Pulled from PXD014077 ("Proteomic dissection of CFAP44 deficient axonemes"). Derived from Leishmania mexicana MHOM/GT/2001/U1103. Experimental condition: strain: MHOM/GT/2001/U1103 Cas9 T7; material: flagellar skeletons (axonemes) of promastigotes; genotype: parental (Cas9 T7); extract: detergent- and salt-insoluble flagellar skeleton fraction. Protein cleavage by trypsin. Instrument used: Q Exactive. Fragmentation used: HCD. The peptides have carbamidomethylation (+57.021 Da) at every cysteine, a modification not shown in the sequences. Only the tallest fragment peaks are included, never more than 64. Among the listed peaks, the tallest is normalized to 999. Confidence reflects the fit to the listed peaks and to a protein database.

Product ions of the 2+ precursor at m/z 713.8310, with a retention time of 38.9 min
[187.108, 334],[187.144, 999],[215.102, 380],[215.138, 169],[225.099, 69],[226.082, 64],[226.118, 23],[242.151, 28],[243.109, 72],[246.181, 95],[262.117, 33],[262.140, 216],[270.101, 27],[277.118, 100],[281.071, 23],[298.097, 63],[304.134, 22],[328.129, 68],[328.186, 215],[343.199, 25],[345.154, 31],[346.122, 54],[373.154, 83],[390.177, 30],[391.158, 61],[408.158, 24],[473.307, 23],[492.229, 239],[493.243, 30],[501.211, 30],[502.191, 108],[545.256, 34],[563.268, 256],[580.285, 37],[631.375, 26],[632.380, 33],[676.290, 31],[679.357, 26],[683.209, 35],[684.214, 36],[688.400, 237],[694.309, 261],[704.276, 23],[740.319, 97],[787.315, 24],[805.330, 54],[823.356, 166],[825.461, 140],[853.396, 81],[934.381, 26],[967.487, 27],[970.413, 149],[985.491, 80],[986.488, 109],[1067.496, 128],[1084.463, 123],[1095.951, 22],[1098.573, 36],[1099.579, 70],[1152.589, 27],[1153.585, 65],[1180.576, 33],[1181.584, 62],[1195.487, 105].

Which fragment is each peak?
262.140 (y2) | 492.229 (y4) | 563.268 (y5) | 694.309 (y6) | 823.356 (y7) | 970.413 (y8) | 1084.463 (y9) | 215.138 (b2) | 343.199 (b3) | 545.256 (y5-H2O) | 676.290 (y6-H2O) | 805.330 (y7-H2O) | 1195.487 (y10-NH3) | 187.144 (a2) | 242.151 (IQ internal) | 243.109 (QN internal) | 262.117 (NF internal) | 277.118 (FE internal) | 304.134 (MAT internal) | 346.122 (TED internal) | 390.177 (QNF internal) | 408.158 (FEM internal)

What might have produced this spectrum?
TIQNFEMATEDK (near certain, 99%)
Likely co-fragmented peptide: DVLLCHGGTGGLVK [z=2] - 215.102 (b2) | 246.181 (y2) | 328.186 (b3) | 473.307 (y5) | 631.375 (y7) | 688.400 (y8) | 825.461 (y9) | 985.491 (y10) | 1067.496 (b11) | 1098.573 (y11) | 1180.576 (b12)